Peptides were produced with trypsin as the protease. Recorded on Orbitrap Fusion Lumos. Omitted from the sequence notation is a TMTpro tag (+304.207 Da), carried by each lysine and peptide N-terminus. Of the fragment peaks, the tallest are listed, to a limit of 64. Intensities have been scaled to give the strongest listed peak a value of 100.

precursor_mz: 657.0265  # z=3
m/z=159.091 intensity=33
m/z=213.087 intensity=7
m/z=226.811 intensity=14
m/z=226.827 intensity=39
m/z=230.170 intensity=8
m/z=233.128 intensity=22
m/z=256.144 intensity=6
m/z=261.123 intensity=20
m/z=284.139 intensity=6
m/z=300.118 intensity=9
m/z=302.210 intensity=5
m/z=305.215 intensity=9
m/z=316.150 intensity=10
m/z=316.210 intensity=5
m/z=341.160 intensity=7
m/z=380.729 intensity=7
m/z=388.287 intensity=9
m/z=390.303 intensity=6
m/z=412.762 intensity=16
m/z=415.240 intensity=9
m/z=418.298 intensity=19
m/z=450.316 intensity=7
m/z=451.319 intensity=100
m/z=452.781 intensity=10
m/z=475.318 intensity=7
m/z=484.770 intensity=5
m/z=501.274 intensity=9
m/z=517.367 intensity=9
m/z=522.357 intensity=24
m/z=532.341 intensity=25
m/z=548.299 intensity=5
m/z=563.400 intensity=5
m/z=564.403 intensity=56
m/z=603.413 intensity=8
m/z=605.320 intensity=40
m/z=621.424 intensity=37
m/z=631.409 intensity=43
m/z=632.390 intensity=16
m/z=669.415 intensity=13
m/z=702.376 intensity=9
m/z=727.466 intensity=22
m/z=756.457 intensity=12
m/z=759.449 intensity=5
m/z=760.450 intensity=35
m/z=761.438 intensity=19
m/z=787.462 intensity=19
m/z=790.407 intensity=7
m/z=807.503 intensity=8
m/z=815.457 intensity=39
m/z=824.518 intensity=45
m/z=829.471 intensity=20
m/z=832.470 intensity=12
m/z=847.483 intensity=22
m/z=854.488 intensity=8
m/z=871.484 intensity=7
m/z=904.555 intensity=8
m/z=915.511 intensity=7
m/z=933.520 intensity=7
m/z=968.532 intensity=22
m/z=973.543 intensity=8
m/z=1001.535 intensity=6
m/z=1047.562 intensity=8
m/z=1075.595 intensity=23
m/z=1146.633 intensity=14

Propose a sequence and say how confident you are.
DAGGPLWPDSFAK (confidence 99%)

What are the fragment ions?
| m/z | ion |
|---|---|
| 451.32 | y1 +K |
| 522.36 | y2 +A |
| 756.46 | y4 +SF |
| 871.48 | y5 +D |
| 968.53 | y6 +P |
| 484.77 | y6^2 |
| 548.30 | b3 +DAG |
| 605.32 | b4 +G |
| 702.38 | b5 +P |
| 815.46 | b6 +L |
| 1001.54 | b7 +W |
| 787.46 | a6 |
| 973.54 | a7 |
| 300.12 | int(PDS) |
| 159.09 | Imm-W |
| 305.22 | whole tag |
Probably co-isolated: IGGVESLDAPYLK (3+, m/z 657.39): b2 475.32, b3 532.34, y2 564.40, b4 631.41, y3 727.47, b5 760.45, y4 824.52, b6 847.48, b8 1075.60, b9 1146.63